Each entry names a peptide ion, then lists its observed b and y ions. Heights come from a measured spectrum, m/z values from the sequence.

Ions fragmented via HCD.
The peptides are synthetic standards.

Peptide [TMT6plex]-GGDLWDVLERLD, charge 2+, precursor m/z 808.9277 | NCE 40
247.13(7%) y2
287.19(9%) b1
344.21(3%) b2
403.23(26%) y3
459.24(93%) b3
532.27(5%) y4
572.32(45%) b4
645.36(5%) y5
685.87(18%) b10^2
744.43(56%) y6
758.40(12%) b5
859.45(9%) y7
873.43(100%) b6
972.50(19%) b7
1045.53(6%) y8
1085.58(7%) b8
1158.62(17%) y9
1214.63(4%) b9

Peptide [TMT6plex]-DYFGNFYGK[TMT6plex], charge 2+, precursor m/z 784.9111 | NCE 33
345.20(100%) b1
376.28(27%) y1
433.30(62%) y2
508.26(64%) b2
596.36(43%) y3
655.33(47%) b3
712.35(35%) b4
743.43(34%) y4
826.39(51%) b5
857.47(17%) y5
914.49(62%) y6
973.46(37%) b6
1061.56(37%) y7
1136.53(21%) b7
1193.55(17%) b8
1224.63(34%) y8

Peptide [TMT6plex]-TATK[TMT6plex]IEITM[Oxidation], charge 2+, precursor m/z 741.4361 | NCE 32
166.05(5%) y1
267.10(8%) y2
331.22(9%) b1
380.18(1%) y3
402.26(5%) b2
430.78(12%) b4^2
487.33(14%) b5^2
503.30(4%) b3
551.85(100%) b6^2
608.39(58%) b7^2
658.91(46%) b8^2
860.56(3%) b4
973.64(3%) b5
979.57(1%) y6
1080.62(1%) y7
1102.69(8%) b6
1151.65(2%) y8
1215.77(4%) b7

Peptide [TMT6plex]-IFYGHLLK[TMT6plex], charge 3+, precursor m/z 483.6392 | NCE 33
343.25(8%) b1
370.26(15%) y4^2
376.28(53%) y1
398.77(3%) y5^2
424.24(100%) b5^2
480.30(2%) y6^2
480.78(16%) b6^2
489.36(95%) y2
537.32(2%) b7^2
553.83(1%) y7^2
602.44(35%) y3
653.39(7%) b3
710.41(53%) b4
847.47(6%) b5

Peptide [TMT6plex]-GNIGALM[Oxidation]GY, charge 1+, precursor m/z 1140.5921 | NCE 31
287.19(6%) b1
386.14(3%) y3
401.23(39%) b2
499.22(1%) y4
514.32(38%) b3
571.34(49%) b4
642.38(100%) b5
755.46(81%) b6
902.50(11%) b7
959.52(4%) b8

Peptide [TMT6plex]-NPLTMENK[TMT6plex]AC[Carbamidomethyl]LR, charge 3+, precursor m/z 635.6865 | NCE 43
175.12(46%) y1
288.20(4%) y2
344.21(100%) b1
441.27(13%) b2
448.23(5%) y3
495.79(12%) y6^2
519.27(8%) y4
554.35(17%) b3
560.31(3%) y7^2
625.83(5%) y8^2
655.40(14%) b4
676.35(8%) y9^2
693.89(5%) b8^2
729.41(8%) b9^2
732.90(6%) y10^2
781.42(30%) y11^2
786.44(3%) b5
915.48(4%) b6
990.57(4%) y6
1119.61(3%) y7
1250.65(4%) y8
1351.70(5%) y9
1464.79(2%) y10

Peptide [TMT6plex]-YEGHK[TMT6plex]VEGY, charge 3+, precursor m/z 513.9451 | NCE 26
182.08(14%) y1
239.10(14%) y2
358.68(36%) b4^2
509.78(14%) y7^2
522.28(21%) b2
537.31(100%) b5^2
579.30(29%) b3
586.85(79%) b6^2
651.37(21%) b7^2
679.88(14%) b8^2
824.47(21%) y5

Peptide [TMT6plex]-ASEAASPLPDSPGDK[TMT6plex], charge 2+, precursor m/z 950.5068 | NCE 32
301.21(15%) b1
376.28(73%) y1
388.24(8%) b2
472.75(5%) y7^2
491.30(5%) y2
517.28(33%) b3
548.32(3%) y3
577.82(2%) y9^2
588.32(35%) b4
621.33(2%) y10^2
645.38(47%) y4
659.36(57%) b5
732.41(100%) y5
746.39(88%) b6
843.44(5%) b7
847.44(5%) y6
944.49(84%) y7
956.53(58%) b8
1057.57(5%) y8
1154.63(54%) y9
1168.60(51%) b10
1241.66(23%) y10
1255.64(11%) b11
1312.69(10%) y11
1383.73(9%) y12
1409.71(1%) b13
1524.74(16%) b14
1599.81(5%) y14

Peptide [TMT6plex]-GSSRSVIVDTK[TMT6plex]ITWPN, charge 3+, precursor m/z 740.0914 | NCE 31
230.11(100%) y2
416.19(12%) y3
565.82(100%) b9^2
794.97(12%) b11^2
851.52(12%) b12^2
902.04(38%) b13^2
995.08(38%) b14^2

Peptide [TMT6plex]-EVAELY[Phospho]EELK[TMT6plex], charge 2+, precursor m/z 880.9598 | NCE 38
359.21(92%) b1
376.28(100%) y1
458.28(56%) b2
489.36(37%) y2
529.32(41%) b3
618.40(20%) y3
658.36(56%) b4
747.45(13%) y4
771.45(30%) b5
990.47(14%) y5
1014.47(11%) b6
1103.56(10%) y6
1143.52(10%) b7
1272.56(15%) b8
1303.64(11%) y8
1385.64(6%) b9
1402.71(7%) y9